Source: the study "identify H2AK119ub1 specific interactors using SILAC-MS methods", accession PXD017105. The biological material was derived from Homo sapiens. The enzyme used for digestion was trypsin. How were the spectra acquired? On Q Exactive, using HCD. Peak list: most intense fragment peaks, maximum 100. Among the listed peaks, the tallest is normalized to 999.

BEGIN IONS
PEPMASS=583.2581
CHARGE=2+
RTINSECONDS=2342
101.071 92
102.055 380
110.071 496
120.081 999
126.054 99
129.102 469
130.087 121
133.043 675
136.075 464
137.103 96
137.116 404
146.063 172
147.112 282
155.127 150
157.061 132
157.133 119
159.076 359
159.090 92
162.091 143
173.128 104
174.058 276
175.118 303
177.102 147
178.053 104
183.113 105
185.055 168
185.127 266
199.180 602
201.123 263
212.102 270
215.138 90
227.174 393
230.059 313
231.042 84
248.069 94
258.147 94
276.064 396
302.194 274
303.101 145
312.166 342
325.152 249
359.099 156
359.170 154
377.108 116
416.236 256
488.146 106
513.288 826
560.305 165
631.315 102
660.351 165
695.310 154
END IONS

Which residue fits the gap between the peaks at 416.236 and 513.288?
The residue mass of proline (P) is 97.053, which matches the gap of 97.052.

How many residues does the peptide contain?
It contains 9 residues.

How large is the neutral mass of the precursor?
1164.502 Da, i.e. (m/z − 1.00728) × 2.

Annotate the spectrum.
[(155.127, "y1 +K[Label:13C(6)15N(2)]"), (302.194, "y2 +F"), (416.236, "y3 +N"), (513.288, "y4 +P"), (660.351, "y5 +F"), (276.064, "b2 +C[Carbamidomethyl]D"), (377.108, "b3 +T"), (137.116, "y1-H2O"), (359.099, "b3-H2O"), (488.146, "b4-H2O"), (133.043, "a1"), (248.069, "a2"), (359.170, "int FPN"), (102.055, "imm. E"), (120.081, "imm. F")]

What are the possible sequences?
C[Carbamidomethyl]DTEFPNFK[Label:13C(6)15N(2)] [very high]

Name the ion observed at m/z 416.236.
The identity of the m/z 416.236 peak is y3: the last 3 residues (NFK), charge 1+.

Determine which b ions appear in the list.
b2 and b3.